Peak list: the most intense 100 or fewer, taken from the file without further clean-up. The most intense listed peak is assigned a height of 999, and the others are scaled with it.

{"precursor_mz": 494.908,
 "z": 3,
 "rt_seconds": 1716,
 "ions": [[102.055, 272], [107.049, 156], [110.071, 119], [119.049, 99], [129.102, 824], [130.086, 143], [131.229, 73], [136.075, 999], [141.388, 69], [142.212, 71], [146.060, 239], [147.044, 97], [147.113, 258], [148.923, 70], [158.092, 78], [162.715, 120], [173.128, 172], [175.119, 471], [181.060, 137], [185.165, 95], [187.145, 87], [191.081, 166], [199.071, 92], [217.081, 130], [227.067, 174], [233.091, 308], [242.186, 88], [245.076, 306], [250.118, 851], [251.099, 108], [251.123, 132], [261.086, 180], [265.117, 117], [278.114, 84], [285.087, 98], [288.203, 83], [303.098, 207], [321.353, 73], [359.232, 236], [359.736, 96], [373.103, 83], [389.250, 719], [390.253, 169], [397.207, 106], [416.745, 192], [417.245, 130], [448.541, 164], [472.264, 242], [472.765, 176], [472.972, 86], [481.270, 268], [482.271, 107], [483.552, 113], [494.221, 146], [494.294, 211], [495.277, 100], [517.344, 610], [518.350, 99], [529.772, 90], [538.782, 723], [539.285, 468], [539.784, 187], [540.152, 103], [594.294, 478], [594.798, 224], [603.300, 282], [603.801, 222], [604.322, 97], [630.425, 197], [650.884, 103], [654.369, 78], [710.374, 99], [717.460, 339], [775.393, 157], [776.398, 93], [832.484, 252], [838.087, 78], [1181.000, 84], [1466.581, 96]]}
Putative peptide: NYEDEDSLKTLR (secure)
Chemical formula: C62H99N17O25 | Matched intensity: 63% | Backbone bonds with an ion: 10 of 11 | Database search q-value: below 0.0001
Peak assignments:
136.08 immonium Y
250.12 a2
538.78 y9²⁺
389.25 y3
517.34 y4
594.29 y10-H2O²⁺
175.12 y1
539.29 y9²⁺+i
717.46 y6
245.08 int. ED
603.30 y10²⁺
102.06 immonium E
481.27 y8²⁺
832.48 y7
472.26 y8-H2O²⁺
359.23 y6²⁺
594.80 y10-H2O²⁺+i
603.80 y10²⁺+i
630.43 y5
416.75 y7²⁺
539.78 y9²⁺+2i
261.09 b2-NH3
472.77 y8-H2O²⁺+i
227.07 int. ED-H2O
390.25 y3+i
251.12 a2+i
217.08 int. ED-CO
417.25 y7²⁺+i
518.35 y4+i
359.74 y6²⁺+i
529.77 y9-H2O²⁺
242.19 int. LK
278.11 b2
288.20 y2
158.09 y1-NH3

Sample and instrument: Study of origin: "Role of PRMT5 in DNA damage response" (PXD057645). Sample from Homo sapiens. Proteins were subjected to digestion with trypsin. Instrument and fragmentation method: Orbitrap Exploris 240, HCD.